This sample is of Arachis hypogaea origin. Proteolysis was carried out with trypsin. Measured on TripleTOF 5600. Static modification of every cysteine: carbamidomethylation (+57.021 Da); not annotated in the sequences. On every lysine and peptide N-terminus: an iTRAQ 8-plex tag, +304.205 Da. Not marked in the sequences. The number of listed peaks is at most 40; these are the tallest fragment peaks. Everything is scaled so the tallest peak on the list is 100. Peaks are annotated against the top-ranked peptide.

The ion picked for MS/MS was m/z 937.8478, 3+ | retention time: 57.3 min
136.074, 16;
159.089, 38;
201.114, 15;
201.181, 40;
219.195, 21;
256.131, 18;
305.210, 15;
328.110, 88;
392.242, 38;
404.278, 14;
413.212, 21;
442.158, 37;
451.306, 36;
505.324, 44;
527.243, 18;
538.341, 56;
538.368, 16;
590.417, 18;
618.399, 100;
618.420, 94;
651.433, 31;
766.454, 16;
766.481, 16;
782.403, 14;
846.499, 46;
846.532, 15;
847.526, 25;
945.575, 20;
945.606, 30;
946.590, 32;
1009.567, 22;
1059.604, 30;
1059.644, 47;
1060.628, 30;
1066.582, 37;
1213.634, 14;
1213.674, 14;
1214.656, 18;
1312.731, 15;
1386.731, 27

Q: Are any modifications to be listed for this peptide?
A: No reportable modification.

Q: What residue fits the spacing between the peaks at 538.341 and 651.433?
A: With a residue mass of 113.084, leucine or isoleucine (L/I) matches the gap of 113.092.

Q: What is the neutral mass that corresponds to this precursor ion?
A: The m/z less the proton mass (1.00728), all multiplied by 3, is 2810.522 Da.

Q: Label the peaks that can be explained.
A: 538.341 (y2+) | 651.433 (y3+) | 766.454 (y4+) | 1009.567 (y6+) | 1066.582 (y7+) | 1213.634 (y8+) | 1312.731 (y9+) | 392.242 (b1+) | 505.324 (b2+) | 618.420 (b3+) | 846.499 (b5+) | 945.575 (b6+) | 1059.604 (b7+) | 1386.731 (b10+) | 590.417 (a3+) | 328.110 (internal PDD) | 442.158 (internal NPDD) | 159.089 (immonium W) | 305.210 (cleaved tag)

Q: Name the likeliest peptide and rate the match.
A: SLLPMVNPDDIVFGGWDISK
P(correct): 99%

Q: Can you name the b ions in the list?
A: b1, b2, b3, b5, b6, b7 and b10.